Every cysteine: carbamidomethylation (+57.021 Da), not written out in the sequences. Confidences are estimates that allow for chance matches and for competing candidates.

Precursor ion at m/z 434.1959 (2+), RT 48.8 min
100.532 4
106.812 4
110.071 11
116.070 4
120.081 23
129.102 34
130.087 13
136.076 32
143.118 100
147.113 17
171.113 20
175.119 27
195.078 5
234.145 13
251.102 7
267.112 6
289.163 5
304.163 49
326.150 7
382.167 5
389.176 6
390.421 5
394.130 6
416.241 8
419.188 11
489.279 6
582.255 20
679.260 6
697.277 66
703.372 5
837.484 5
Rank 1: GLDYDER
Confidence in the match: very high, 99%
Could also be: none in contention
Formula: C36H54N10O15
Backbone bonds with an ion: 5 of 6
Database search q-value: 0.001
From protein: Prohibitin-1 (PHB1, P40961)
Residues: 113-119
Species: Saccharomyces cerevisiae
Observed mass: 866.377 Da
Termini: one end was not made by the enzyme
Stretches of unproven order: G1-L2
Labelled peaks:
136.076	imm(Y)
143.118	a2
171.113	b2
175.119	y1
304.163	y2
419.188	y3
582.255	y4
679.260	y5-18
697.277	y5

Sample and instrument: Species: Saccharomyces cerevisiae. Experimental condition: material: mitochondria. The protease here was trypsin. The instrument used was Orbitrap Exploris 480.